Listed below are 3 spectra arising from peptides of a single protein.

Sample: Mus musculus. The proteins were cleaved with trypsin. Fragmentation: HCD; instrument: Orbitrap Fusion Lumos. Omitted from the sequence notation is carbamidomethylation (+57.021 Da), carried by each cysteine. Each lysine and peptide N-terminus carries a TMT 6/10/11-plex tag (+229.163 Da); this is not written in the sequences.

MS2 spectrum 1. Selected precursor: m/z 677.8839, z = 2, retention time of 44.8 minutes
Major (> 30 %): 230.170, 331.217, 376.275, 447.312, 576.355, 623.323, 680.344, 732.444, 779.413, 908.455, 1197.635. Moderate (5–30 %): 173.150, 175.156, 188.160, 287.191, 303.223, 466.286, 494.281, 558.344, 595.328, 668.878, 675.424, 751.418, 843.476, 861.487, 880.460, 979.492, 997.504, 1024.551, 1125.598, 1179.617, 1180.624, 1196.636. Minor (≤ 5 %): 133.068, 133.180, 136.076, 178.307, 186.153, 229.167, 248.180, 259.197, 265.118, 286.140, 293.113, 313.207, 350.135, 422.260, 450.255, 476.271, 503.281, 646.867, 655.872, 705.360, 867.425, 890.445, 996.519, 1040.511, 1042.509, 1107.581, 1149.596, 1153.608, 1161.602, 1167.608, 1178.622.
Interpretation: TYEGVEAK
Match confidence: 0.99
Fragment matches:
m/z 136.076: Y immonium
m/z 230.170: cleaved tag
m/z 265.118: int YE-28
m/z 286.140: int EGV
m/z 293.113: int YE
m/z 303.223: a1
m/z 331.217: b1
m/z 350.135: int YEG
m/z 376.275: y1
m/z 447.312: y2
m/z 466.286: a2
m/z 476.271: b2-18
m/z 494.281: b2
m/z 558.344: y3-18
m/z 576.355: y3
m/z 595.328: a3
m/z 623.323: b3
m/z 668.878: parent-18^2+
m/z 675.424: y4
m/z 680.344: b4
m/z 732.444: y5
m/z 751.418: a5
m/z 779.413: b5
m/z 843.476: y6-18
m/z 861.487: y6
m/z 880.460: a6
m/z 890.445: b6-18
m/z 908.455: b6
m/z 979.492: b7
m/z 1024.551: y7

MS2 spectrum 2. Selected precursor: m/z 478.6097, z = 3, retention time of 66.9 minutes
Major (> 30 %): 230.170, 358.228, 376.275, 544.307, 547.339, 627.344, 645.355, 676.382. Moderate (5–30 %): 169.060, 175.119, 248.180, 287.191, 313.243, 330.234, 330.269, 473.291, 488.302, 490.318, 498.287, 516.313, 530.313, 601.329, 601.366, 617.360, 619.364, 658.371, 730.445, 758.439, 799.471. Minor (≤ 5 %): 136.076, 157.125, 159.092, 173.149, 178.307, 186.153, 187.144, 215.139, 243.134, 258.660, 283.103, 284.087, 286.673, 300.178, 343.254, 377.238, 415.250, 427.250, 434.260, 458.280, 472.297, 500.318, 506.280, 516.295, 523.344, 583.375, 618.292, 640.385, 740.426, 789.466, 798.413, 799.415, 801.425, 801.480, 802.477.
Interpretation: GAWTIEGNK
Match confidence: 0.99
Fragment matches:
m/z 159.092: W immonium
m/z 187.144: int TI-28
m/z 215.139: int TI
m/z 230.170: cleaved tag
m/z 243.134: int IE
m/z 287.191: b1
m/z 330.234: a2
m/z 358.228: b2
m/z 376.275: y1
m/z 473.291: y2-17
m/z 490.318: y2
m/z 516.313: a3
m/z 530.313: y3-17
m/z 544.307: b3
m/z 547.339: y3
m/z 617.360: a4
m/z 627.344: b4-18
m/z 645.355: b4
m/z 658.371: y4-18
m/z 676.382: y4
m/z 730.445: a5
m/z 740.426: b5-18
m/z 758.439: b5
m/z 789.466: y5

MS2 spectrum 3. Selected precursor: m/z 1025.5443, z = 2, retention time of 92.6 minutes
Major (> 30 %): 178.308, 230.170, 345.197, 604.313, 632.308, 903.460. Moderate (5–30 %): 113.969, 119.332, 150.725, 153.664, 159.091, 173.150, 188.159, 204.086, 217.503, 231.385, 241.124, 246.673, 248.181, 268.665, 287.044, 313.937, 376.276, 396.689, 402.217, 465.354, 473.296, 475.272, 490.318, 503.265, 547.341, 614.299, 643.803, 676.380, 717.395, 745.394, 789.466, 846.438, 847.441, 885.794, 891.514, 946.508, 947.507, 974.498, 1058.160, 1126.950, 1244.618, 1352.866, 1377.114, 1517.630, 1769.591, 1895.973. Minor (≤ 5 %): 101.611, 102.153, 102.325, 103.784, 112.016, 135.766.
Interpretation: DGTELTGAWTIEGNK
Match confidence: 0.99
Fragment matches:
m/z 159.091: W immonium
m/z 230.170: cleaved tag
m/z 345.197: b1
m/z 376.276: y1
m/z 402.217: b2
m/z 473.296: y2-17
m/z 475.272: a3
m/z 490.318: y2
m/z 503.265: b3
m/z 547.341: y3
m/z 604.313: a4
m/z 614.299: b4-18
m/z 632.308: b4
m/z 676.380: y4
m/z 717.395: a5
m/z 745.394: b5
m/z 789.466: y5
m/z 846.438: b6
m/z 903.460: b7
m/z 946.508: a8
m/z 974.498: b8

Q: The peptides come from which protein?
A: Fatty acid-binding protein, intestinal (Fabp2, P55050).

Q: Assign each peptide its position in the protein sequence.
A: DGTELTGAWTIEGNK (75-89), GAWTIEGNK (81-89), TYEGVEAK (119-126).

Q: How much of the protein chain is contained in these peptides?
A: 17%, that is 23 of 132 residues.